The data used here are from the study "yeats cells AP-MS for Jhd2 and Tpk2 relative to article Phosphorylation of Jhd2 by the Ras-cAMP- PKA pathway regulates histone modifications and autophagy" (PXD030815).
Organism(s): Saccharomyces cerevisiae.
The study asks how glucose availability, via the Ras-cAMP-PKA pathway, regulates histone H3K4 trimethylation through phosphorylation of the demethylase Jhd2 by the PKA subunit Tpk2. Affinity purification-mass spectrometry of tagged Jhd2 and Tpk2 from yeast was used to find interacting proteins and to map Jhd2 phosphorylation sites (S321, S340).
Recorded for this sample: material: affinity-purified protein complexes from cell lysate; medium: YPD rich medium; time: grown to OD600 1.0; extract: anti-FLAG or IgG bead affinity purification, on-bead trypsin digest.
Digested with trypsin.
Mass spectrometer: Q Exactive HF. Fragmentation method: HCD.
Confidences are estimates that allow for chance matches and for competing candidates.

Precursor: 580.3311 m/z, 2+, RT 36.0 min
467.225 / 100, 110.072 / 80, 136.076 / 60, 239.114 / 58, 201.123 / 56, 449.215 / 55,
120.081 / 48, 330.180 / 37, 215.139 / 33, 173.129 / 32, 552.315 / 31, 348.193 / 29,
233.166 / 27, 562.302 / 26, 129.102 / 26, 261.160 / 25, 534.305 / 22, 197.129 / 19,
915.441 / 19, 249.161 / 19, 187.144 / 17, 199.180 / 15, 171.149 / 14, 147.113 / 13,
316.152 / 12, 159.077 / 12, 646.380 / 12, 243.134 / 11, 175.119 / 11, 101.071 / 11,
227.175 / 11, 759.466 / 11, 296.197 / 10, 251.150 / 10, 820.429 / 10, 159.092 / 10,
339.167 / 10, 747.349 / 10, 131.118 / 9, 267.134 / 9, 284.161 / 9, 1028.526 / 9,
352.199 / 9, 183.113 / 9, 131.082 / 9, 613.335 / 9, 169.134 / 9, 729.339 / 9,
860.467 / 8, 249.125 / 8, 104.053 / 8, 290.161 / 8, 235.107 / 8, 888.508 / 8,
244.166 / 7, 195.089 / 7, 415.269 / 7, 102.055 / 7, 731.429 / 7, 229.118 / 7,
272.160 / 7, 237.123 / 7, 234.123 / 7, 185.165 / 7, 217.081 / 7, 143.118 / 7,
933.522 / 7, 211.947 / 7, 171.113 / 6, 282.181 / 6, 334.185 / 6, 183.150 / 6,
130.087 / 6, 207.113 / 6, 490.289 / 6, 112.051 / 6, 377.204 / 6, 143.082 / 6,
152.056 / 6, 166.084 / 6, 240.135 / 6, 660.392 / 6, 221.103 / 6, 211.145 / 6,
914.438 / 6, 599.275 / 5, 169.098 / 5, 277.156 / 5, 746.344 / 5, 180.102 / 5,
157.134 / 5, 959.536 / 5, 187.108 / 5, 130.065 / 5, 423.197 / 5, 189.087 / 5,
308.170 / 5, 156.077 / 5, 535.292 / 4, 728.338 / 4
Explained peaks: y1 +K at 147.11; y3 +TE at 377.20; y4 +L at 490.29; y6 +GV at 646.38; y7 +L at 759.47; y8 +E at 888.51; b2 +SA at 159.08; b3 +L at 272.16; y1-H2O at 129.10; y1-NH3 at 130.09; a2 at 131.08; a3 at 244.17; immonium E at 102.06
First choice: SALELGVLTEK
Chance of being right: 0.85
Mods: none
Formula: C51H90N12O18
Monoisotopic mass: 1158.6496 Da
Precursor error: -1.7 ppm
Explained intensity: 9%
Bond coverage: 7 of 10
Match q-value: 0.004
Protein's organism: Saccharomyces cerevisiae
Specificity: one end was not made by the enzyme